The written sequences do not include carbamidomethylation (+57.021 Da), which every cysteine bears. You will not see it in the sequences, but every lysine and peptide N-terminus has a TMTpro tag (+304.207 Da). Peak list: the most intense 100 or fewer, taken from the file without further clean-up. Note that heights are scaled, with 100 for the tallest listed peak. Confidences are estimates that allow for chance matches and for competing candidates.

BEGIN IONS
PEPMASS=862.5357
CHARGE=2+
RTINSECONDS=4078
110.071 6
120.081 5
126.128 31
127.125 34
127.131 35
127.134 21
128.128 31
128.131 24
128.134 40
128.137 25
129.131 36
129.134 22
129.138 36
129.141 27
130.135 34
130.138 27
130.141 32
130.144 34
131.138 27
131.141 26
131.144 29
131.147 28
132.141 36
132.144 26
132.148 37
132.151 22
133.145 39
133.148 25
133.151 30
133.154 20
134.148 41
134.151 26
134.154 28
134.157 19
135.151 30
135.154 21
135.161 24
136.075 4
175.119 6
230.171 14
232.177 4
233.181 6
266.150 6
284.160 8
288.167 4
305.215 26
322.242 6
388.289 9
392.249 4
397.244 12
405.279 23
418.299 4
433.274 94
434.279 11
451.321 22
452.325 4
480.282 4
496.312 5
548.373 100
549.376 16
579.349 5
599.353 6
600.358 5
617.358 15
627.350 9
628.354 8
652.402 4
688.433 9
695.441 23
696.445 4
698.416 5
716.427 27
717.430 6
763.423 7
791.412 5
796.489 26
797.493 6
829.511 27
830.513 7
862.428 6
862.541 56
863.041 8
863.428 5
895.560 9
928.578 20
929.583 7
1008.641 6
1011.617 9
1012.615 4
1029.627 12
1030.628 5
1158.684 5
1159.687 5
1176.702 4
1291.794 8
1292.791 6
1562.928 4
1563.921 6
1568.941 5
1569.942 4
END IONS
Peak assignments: 120.08: imm F, 126.13: tag reporter, 127.13: tag reporter, 127.13: tag reporter, 127.13: tag reporter, 128.13: tag reporter, 128.13: tag reporter, 128.13: tag reporter, 128.14: tag reporter, 129.13: tag reporter, 129.13: tag reporter, 129.14: tag reporter, 129.14: tag reporter, 130.14: tag reporter, 130.14: tag reporter, 130.14: tag reporter, 130.14: tag reporter, 131.14: tag reporter, 131.14: tag reporter, 131.14: tag reporter, 131.15: tag reporter, 132.14: tag reporter, 132.14: tag reporter, 132.15: tag reporter, 132.15: tag reporter, 133.15: tag reporter, 133.15: tag reporter, 133.15: tag reporter, 133.15: tag reporter, 134.15: tag reporter, 134.15: tag reporter, 134.15: tag reporter, 134.16: tag reporter, 135.15: tag reporter, 135.15: tag reporter, 135.16: tag reporter, 266.15: internal PSV-18, 284.16: internal PSV, 305.22: tag ion, 397.24: internal PSVL, 405.28: a1, 433.27: b1, 434.28: b1 M+1, 451.32: y1, 452.33: y1 M+1, 496.31: y6-17^2, 548.37: y2, 549.38: y2 M+1, 599.35: b3-18, 600.36: b3-18 M+1, 617.36: b3, 688.43: a4, 695.44: y3, 696.45: y3 M+1, 698.42: b4-18, 716.43: b4, 717.43: b4 M+1, 796.49: y4, 797.49: y4 M+1, 829.51: b5, 830.51: b5 M+1, 895.56: y5, 928.58: b6, 929.58: b6 M+1, 1008.64: y6, 1011.62: b7-18, 1012.62: b7-18 M+1, 1029.63: b7, 1030.63: b7 M+1, 1158.68: b8-18, 1159.69: b8-18 M+1, 1176.70: b8, 1291.79: y9, 1292.79: y9 M+1
Best hit: QPSVLVTFPK [99%]
Mods: only the fixed ones | Chemical formula: C69[13C]14H136N14[15N]4O20 | Calculated mass: 1723.0529 Da | Mass error: +2.3 ppm | Bonds covered: 8 of 9 | From protein: Ankyrin repeat domain-containing protein 17 (ANKRD17, O75179) | Protein positions: 1652-1661 | Protein's organism: Homo sapiens | Precursor neutral mass: 1723.057 Da | Order not fixed by the main ion series: P2-S3

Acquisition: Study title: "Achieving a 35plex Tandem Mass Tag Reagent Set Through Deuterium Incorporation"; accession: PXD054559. Organism: Homo sapiens. The study extends TMTpro isobaric tagging to a 35-plex set by adding deuterium-containing reporter variants, normalising non-deuterated and deuterated channels as separate sub-plexes joined by a bridge channel. The approach was applied to compare protein expression between human cell lines and to a cysteine chemoproteomics experiment for compounds binding Pin1 cysteine-113. Sample details: material: cells. Enzymatic digestion was performed using trypsin. MS2 fragmentation method: HCD.